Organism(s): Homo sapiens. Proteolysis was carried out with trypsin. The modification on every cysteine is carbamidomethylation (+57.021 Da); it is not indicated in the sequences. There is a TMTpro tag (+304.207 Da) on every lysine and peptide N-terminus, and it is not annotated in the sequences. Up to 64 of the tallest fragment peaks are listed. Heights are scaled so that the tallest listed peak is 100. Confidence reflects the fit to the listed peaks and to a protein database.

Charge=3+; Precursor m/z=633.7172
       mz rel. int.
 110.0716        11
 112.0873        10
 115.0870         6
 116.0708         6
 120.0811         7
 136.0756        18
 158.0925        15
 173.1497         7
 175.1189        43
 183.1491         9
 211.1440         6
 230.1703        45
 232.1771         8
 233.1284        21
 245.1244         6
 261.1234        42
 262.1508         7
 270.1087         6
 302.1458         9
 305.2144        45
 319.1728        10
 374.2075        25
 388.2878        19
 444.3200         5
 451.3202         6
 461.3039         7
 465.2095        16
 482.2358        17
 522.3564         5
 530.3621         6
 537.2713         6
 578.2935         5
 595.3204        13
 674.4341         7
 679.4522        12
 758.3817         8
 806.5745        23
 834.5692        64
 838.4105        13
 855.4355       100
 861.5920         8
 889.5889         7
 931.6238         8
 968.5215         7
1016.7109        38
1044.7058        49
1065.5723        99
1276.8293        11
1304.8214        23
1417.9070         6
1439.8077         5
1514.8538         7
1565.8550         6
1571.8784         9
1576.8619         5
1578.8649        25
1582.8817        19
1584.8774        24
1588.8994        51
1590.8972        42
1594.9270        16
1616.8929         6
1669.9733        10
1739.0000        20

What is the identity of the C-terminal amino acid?
Arginine, written R.

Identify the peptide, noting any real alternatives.
- PKPIPYIYGSR [0.99]

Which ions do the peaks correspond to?
y1 at 175.1189, y2 at 262.1508, y3 at 319.1728, y4 at 482.2358, y5 at 595.3204, y6 at 758.3817, y7 at 855.4355, y8 at 968.5215, y9 at 1065.5723, b2 at 834.5692, b3 at 931.6238, b4 at 1044.7058, b6 at 1304.8214, b7 at 1417.9070, y1-NH3 at 158.0925, y2-NH3 at 245.1244, y3-NH3 at 302.1458, y4-NH3 at 465.2095, y5-NH3 at 578.2935, y7-NH3 at 838.4105, a2 at 806.5745, a4 at 1016.7109, a6 at 1276.8293, internal PI-CO at 183.1491, internal PI at 211.1440, internal PY-CO at 233.1284, internal PY at 261.1234, internal IPY at 374.2075, internal KP at 530.3621, internal PYIY at 537.2713, imm. R-NH3 at 112.0873, imm. Y at 136.0756, whole tag at 305.2144

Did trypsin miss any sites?
Missed cleavages: none.

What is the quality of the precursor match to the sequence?
Since the calculated m/z is 633.7164, the error works out to +1.2 ppm.

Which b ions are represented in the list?
b2, b3, b4, b6 and b7.